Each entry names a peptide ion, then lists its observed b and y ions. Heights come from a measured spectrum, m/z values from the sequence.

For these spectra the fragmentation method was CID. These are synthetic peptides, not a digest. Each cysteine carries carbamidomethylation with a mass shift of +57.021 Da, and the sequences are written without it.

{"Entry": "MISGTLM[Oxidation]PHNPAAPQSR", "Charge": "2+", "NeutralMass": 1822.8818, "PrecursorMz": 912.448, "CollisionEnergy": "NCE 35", "mz": [390.210, 487.262, 489.249, 490.233, 558.299, 598.284, 603.317, 611.293, 629.337, 667.835, 669.321, 718.359, 726.389, 746.870, 750.352, 781.876, 790.386, 825.392, 840.432, 847.405, 977.491, 984.464, 1074.544, 1098.507, 1221.579, 1266.597, 1334.663, 1337.634, 1562.745], "intensity": [27, 575, 41, 27, 192, 27, 68, 14, 41, 150, 82, 41, 876, 96, 123, 55, 178, 41, 260, 27, 55, 150, 999, 438, 137, 137, 55, 452, 14], "ion": ["y3", "y4", "y9++", "b5", "y5", "b11++", "b6", "y11++", "y6", "y12++", "b13++", "y13++", "y7", "y14++", "b7", "b15++", "y15++", "b16++", "y8", "b8", "y9", "b9", "y10", "b10", "y11", "b12", "y12", "b13", "b15"]}

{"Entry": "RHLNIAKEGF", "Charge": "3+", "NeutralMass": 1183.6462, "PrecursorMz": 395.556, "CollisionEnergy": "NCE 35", "mz": [147.587, 166.086, 204.129, 223.108, 261.151, 276.145, 294.167, 317.693, 332.687, 352.150, 353.211, 389.708, 407.251, 446.250, 480.245, 481.780, 510.291, 521.294, 551.282, 634.378, 664.366, 705.415, 778.409], "intensity": [30, 150, 70, 40, 999, 20, 380, 280, 100, 30, 70, 839, 210, 80, 300, 80, 120, 450, 919, 30, 310, 30, 80], "ion": ["b2++", "y1", "b3++", "y2", "b4++", "y5++", "b2", "b5++", "y6++", "y3", "b6++", "y7++", "b3", "y8++", "y4", "b8++", "b9++", "b4", "y5", "b5", "y6", "b6", "y7"]}

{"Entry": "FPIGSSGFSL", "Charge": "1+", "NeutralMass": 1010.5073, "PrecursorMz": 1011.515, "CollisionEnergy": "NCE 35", "mz": [358.213, 415.234, 423.224, 502.266, 510.256, 589.298, 597.288, 646.320, 654.309, 767.393, 793.388, 864.446, 880.420], "intensity": [120, 190, 40, 240, 200, 120, 240, 240, 769, 340, 999, 779, 869], "ion": ["b3", "b4", "y4", "b5", "y5", "b6", "y6", "b7", "y7", "y8", "b8", "y9", "b9"]}

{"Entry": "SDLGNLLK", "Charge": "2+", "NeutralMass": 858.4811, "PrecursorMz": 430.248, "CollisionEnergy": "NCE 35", "mz": [147.113, 203.066, 260.197, 316.150, 329.218, 373.172, 386.732, 487.215, 544.345, 600.299, 657.429, 713.383, 772.456], "intensity": [140, 360, 110, 200, 160, 90, 40, 90, 779, 50, 999, 60, 30], "ion": ["y1", "b2", "y2", "b3", "y6++", "b4", "y7++", "b5", "y5", "b6", "y6", "b7", "y7"]}

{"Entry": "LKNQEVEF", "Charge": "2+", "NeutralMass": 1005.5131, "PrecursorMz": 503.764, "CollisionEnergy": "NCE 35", "mz": [166.086, 242.186, 242.648, 295.129, 307.169, 356.229, 356.703, 394.197, 421.224, 447.222, 484.288, 523.240, 613.330, 712.399, 765.341, 841.441, 893.436], "intensity": [500, 75, 75, 150, 25, 200, 75, 150, 999, 75, 125, 50, 125, 475, 150, 749, 75], "ion": ["y1", "b2", "b4++", "y2", "b5++", "b3", "b6++", "y3", "b7++", "y7++", "b4", "y4", "b5", "b6", "y6", "b7", "y7"]}

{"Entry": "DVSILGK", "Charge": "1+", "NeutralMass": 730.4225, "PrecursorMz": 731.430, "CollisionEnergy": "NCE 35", "mz": [204.134, 215.103, 302.135, 317.218, 415.219, 430.302, 517.334, 528.303, 585.324, 616.403], "intensity": [17, 51, 271, 931, 525, 254, 610, 457, 102, 999], "ion": ["y2", "b2", "b3", "y3", "b4", "y4", "y5", "b5", "b6", "y6"]}

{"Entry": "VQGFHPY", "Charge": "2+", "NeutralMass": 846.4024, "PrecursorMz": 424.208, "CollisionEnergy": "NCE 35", "mz": [182.081, 228.134, 279.134, 285.156, 374.674, 416.193, 563.261, 569.283, 620.283, 748.341], "intensity": [30, 330, 120, 20, 110, 80, 30, 90, 999, 60], "ion": ["y1", "b2", "y2", "b3", "y6++", "y3", "y4", "b5", "y5", "y6"]}

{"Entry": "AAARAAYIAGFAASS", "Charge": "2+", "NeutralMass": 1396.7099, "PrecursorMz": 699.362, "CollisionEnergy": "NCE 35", "mz": [264.119, 335.156, 370.220, 441.257, 458.754, 482.225, 512.294, 532.288, 539.246, 567.806, 592.807, 603.325, 610.283, 628.325, 646.841, 663.844, 675.357, 723.367, 788.441, 859.478, 886.430, 916.500, 957.468, 1028.505, 1063.568, 1134.605, 1205.643], "intensity": [20, 70, 30, 30, 20, 40, 160, 350, 150, 579, 40, 999, 340, 40, 589, 40, 200, 150, 490, 340, 110, 130, 20, 10, 450, 190, 110], "ion": ["y3", "y4", "b4", "b5", "b10++", "y5", "b6", "b11++", "y6", "b12++", "y12++", "b13++", "y7", "y13++", "b14++", "y14++", "b7", "y8", "b8", "b9", "y9", "b10", "y10", "y11", "b11", "b12", "b13"]}

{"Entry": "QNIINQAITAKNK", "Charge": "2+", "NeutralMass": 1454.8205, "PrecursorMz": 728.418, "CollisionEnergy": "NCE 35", "mz": [261.156, 356.193, 389.251, 460.288, 561.336, 583.320, 607.367, 655.365, 664.388, 674.420, 711.378, 745.457, 873.515, 895.500, 987.558, 1067.584, 1100.642], "intensity": [166, 166, 83, 250, 583, 83, 166, 166, 999, 250, 833, 166, 166, 83, 500, 83, 333], "ion": ["y2", "b3", "y3", "y4", "y5", "b5", "y11++", "b12++", "y12++", "y6", "b6", "y7", "y8", "b8", "y9", "b10", "y10"]}

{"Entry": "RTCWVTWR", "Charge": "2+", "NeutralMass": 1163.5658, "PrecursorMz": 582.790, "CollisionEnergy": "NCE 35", "mz": [175.119, 361.198, 402.695, 418.187, 454.216, 462.246, 495.734, 561.314, 604.266, 703.334, 747.394, 804.382, 907.424, 990.461, 1008.472], "intensity": [375, 125, 125, 125, 62, 125, 62, 937, 125, 999, 187, 812, 312, 812, 687], "ion": ["y1", "y2", "b6++", "b3", "y6++", "y3", "b7++", "y4", "b4", "b5", "y5", "b6", "y6", "b7", "y7"]}

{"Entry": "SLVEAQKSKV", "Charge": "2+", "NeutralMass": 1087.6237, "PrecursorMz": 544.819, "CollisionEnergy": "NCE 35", "mz": [201.123, 246.181, 295.187, 300.192, 330.706, 333.213, 395.227, 422.232, 429.234, 444.761, 461.308, 486.280, 500.271, 501.303, 589.367, 628.330, 660.404, 756.425, 789.446, 843.457, 888.515, 971.552], "intensity": [220, 80, 10, 190, 50, 60, 70, 20, 639, 999, 70, 799, 220, 480, 50, 70, 300, 30, 300, 220, 250, 100], "ion": ["b2", "y2", "y5++", "b3", "y6++", "y3", "y7++", "b8++", "b4", "y8++", "y4", "b9++", "b5", "y9++", "y5", "b6", "y6", "b7", "y7", "b8", "y8", "b9"]}

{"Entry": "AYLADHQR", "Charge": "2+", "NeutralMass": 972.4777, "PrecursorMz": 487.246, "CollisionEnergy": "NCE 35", "mz": [175.119, 235.108, 278.135, 303.178, 313.654, 348.192, 370.196, 419.229, 440.236, 451.728, 534.256, 555.263, 626.300, 671.315, 739.385, 799.373], "intensity": [30, 420, 30, 230, 100, 250, 999, 50, 340, 250, 60, 350, 759, 110, 460, 50], "ion": ["y1", "b2", "y4++", "y2", "y5++", "b3", "y6++", "b4", "y3", "y7++", "b5", "y4", "y5", "b6", "y6", "b7"]}